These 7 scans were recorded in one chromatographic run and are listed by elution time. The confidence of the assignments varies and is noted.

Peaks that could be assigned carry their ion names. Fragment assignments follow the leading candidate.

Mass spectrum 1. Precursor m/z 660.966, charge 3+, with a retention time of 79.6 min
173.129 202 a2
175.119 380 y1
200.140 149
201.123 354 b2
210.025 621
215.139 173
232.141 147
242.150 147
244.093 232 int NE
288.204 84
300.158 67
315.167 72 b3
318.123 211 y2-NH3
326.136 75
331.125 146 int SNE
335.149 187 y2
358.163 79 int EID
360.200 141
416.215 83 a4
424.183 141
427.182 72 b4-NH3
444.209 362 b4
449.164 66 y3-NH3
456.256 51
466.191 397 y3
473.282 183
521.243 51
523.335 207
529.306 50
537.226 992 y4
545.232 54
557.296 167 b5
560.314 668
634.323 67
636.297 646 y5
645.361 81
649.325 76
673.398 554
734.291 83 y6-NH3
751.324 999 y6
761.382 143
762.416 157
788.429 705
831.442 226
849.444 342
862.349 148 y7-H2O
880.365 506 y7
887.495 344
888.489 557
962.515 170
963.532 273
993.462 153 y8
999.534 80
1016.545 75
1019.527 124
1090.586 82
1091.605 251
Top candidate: LSNEIDNSNLEDVAMC[Carbamidomethyl]R as its M+1 isotope
P(correct): 98%
Alternatives: none close
Theoretical neutral mass: 1978.8724 Da
Organism: Salmo salar

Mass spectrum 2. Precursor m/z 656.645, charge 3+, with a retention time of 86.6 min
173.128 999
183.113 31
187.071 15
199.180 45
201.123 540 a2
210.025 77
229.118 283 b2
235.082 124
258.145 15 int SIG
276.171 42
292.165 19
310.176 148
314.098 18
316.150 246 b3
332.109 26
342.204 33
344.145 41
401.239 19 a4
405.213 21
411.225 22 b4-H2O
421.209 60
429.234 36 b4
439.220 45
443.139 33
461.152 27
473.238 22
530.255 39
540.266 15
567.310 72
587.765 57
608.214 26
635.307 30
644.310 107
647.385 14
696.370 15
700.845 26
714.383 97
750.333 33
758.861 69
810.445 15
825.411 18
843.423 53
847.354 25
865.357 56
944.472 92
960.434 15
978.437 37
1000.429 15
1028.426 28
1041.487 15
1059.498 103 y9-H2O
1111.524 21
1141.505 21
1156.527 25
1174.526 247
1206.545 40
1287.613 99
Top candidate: DISIGAWFEAC[Carbamidomethyl]IDNVTR as its M+1 isotope
P(correct): 20%
Alternatives: IN[Deamidated]FHMERMSVSMKDNK (prob. 15%); other (prob. 65%)

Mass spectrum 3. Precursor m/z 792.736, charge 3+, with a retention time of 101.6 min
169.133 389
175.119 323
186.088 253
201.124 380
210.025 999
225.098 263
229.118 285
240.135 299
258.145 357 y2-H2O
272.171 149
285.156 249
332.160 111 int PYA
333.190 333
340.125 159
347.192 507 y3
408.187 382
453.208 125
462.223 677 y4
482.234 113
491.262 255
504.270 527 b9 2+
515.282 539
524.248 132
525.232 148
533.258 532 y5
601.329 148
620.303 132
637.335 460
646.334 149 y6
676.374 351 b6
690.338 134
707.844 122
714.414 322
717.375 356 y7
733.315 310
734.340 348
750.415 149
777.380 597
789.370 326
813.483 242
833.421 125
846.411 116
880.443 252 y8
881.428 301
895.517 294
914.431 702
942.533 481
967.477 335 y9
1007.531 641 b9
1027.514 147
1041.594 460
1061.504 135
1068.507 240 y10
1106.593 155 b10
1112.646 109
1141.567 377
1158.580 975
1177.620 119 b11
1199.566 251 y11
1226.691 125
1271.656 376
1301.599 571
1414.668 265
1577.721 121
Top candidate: LPHLTNPYAVAMTSYALAN[Deamidated]AEK
P(correct): 99%
Alternatives: none close
Theoretical neutral mass: 2375.1831 Da

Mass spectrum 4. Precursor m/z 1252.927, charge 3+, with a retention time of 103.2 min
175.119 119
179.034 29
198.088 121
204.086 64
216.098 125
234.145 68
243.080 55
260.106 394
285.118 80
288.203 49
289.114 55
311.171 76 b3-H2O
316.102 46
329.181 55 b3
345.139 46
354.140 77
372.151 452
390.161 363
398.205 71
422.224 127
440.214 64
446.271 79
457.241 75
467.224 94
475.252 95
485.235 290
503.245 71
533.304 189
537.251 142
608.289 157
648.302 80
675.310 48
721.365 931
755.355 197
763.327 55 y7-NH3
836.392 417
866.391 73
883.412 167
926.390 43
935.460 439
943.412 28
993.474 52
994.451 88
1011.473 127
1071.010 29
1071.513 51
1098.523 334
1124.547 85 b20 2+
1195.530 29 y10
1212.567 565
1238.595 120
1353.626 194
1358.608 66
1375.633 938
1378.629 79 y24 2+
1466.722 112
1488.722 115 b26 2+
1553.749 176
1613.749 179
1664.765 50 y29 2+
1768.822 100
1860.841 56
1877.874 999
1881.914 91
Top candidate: LQSVEGEEKTFSLNSQLELDQGQWTQGSEVTC[Carbamidomethyl]K as its M+1 isotope
P(correct): 35%
Alternatives: other (prob. 65%)

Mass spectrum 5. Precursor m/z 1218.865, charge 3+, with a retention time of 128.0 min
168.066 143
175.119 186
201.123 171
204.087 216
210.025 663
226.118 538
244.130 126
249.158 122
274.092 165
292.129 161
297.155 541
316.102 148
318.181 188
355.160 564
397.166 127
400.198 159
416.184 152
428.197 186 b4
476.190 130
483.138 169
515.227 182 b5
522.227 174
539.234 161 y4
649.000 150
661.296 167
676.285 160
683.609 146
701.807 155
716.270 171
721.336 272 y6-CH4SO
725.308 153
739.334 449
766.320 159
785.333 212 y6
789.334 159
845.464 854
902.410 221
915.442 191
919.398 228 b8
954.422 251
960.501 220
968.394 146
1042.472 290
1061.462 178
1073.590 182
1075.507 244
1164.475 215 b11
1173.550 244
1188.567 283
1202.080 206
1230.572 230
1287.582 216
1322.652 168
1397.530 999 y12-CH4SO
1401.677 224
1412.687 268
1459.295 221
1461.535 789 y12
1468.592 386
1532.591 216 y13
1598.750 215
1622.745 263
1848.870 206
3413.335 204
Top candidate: MPQASFQEMGGMVDKIVATVAPC[Carbamidomethyl]C[Carbamidomethyl]SGDM[Oxidation]VTC[Carbamidomethyl]MK as its M+2 isotope
P(correct): 85%
Alternatives: other (prob. 15%)
Theoretical neutral mass: 3651.5702 Da
Organism: Salmo salar

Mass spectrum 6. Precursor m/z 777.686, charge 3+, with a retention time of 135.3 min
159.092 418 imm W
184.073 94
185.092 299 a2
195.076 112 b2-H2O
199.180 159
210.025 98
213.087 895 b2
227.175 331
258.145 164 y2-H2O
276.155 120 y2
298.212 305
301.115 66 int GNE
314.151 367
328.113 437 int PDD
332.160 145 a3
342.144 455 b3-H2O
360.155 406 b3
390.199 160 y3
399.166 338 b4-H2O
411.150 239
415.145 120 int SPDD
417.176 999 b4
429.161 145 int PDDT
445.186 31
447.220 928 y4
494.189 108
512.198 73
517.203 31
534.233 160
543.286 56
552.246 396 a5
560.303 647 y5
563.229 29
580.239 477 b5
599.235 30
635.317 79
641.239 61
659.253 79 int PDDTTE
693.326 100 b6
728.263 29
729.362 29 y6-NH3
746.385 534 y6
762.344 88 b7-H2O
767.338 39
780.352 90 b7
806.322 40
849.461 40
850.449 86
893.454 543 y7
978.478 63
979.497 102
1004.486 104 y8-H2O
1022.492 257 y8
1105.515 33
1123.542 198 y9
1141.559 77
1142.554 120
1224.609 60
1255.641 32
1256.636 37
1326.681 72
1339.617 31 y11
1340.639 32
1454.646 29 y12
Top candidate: [Delta:H(2)C(2)]-EGFGYLSPDDTTEFWLGNEK
P(correct): 90%
Alternatives: none close
Theoretical neutral mass: 2330.0379 Da

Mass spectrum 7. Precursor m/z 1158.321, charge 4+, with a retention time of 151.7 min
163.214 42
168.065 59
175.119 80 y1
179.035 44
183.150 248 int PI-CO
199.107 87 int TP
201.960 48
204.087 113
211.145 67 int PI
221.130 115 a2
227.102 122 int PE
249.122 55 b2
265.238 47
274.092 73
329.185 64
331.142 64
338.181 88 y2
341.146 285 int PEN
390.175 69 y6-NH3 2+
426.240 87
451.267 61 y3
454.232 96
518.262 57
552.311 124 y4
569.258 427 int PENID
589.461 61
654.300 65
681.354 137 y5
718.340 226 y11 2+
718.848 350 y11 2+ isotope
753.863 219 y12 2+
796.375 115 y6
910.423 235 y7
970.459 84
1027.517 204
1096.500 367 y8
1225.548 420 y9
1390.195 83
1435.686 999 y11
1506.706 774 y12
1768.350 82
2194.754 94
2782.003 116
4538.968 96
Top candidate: FTPENIDPFLC[Carbamidomethyl]THVIYSLATINSFNQVAPIEWNDETLYR as its M+2 isotope
P(correct): 75%
Alternatives: other (prob. 25%)

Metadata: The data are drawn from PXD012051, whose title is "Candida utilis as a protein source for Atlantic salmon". Sample: Salmo salar. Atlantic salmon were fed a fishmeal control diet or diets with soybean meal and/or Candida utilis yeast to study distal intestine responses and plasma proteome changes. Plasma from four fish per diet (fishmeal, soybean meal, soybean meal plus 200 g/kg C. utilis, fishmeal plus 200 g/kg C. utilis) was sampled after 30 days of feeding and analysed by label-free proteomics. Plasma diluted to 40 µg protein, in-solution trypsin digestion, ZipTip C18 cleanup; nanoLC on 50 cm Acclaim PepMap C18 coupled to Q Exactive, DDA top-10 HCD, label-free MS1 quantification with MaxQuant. Proteins were digested with trypsin. Which instrument? Q Exactive.